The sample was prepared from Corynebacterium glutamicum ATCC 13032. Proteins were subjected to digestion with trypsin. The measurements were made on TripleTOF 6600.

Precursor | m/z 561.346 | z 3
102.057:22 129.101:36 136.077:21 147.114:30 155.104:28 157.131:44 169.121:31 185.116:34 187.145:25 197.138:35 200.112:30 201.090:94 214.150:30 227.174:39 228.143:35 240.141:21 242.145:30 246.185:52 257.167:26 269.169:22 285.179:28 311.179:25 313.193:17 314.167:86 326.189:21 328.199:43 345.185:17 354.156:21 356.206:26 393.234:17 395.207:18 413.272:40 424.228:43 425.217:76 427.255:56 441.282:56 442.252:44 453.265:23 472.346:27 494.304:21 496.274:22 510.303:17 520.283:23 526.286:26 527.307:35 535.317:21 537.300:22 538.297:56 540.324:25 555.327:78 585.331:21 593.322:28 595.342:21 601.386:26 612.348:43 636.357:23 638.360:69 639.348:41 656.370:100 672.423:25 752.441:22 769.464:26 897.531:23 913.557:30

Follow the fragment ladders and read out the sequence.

The 3+ precursor at m/z 561.346 corresponds to a neutral mass of 1681.016 Da.

Take water plus a proton (19.018) as the start and read the y series from the C-terminus:
y1 147.114: +128.096 = K
y2 246.185: +99.071 = V
y4 472.346: +226.161 = maybe L/I + L/I
y5 601.386: +129.040 = E
y6 672.423: +71.037 = A
y8 913.557: +241.134 = a gap that fits L/I + Q (order open)
Between the last y ion and the whole peptide (MH+): 768.47 = a gap (residues unknown)

b series from the N-terminal end, starting value H+ (1.007):
b? 328.199: +327.192 = a gap (residues unknown)
b? 441.282: +113.083 = L/I
b? 555.327: +114.045 = N
b? 656.370: +101.043 = T
b? 769.464: +113.094 = L/I
b? 897.531: +128.067 = Q

Across the two ladders, b 897.531 to the complement of y 672.423: 113.08 = L/I

What the steps support is <327.192>LNTLQLAE<226.161>VK; they leave the rest open. L is written for L/I.

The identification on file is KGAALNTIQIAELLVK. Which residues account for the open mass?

327.192 Da is KGAA, whose residues add up to 327.191.
226.161 Da is LL, whose residues add up to 226.168.
The whole peptide comes to 1681.014 Da, against 1681.016 measured.

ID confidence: 0.99
Annotated peaks:
147.114 y1
246.185 y2
472.346 y4
601.386 y5
672.423 y6
913.557 y8
328.199 b4
441.282 b5
555.327 b6
656.370 b7
769.464 b8
897.531 b9
129.101 y1-H2O
538.297 b6-NH3
638.360 b7-H2O
639.348 b7-NH3
752.441 b8-NH3
427.255 IAEL internal